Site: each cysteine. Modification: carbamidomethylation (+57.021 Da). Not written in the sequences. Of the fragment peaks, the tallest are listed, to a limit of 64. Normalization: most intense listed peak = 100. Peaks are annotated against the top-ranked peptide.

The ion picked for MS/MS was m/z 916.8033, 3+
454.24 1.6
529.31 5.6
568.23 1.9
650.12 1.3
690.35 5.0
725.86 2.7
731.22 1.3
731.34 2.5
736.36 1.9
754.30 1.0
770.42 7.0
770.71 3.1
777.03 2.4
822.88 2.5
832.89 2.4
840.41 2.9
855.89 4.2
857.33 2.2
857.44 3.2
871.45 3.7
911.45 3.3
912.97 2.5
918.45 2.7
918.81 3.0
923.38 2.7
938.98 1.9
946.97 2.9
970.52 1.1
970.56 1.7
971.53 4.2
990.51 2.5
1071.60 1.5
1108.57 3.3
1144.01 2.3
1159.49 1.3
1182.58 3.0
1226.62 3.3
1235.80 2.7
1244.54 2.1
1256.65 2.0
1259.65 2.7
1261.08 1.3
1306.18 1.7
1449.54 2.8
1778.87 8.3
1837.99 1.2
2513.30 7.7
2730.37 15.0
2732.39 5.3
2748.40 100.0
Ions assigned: {"y5": 529.31, "y8": 770.42, "y9": 857.44, "y10": 970.52, "y27(2+)": 1306.18, "b17(2+)": 840.41, "b18": 1778.87, "parent": 2748.40}
Putative IDs:
* HPGAHQGNLASSLHSNAVISPGSPSLGR, probability 60%

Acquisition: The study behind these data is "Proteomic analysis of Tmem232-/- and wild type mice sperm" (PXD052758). The sample material stems from Mus musculus. The sample: material: sperm from caudal epididymis; time: 8 weeks old; multiplexed genotypes: Tmem232 knockout and wild type. Proteolysis: trypsin. The data come from timsTOF Pro. Processing: isotope clusters collapsed and converted to charge 1; other peaks left as measured.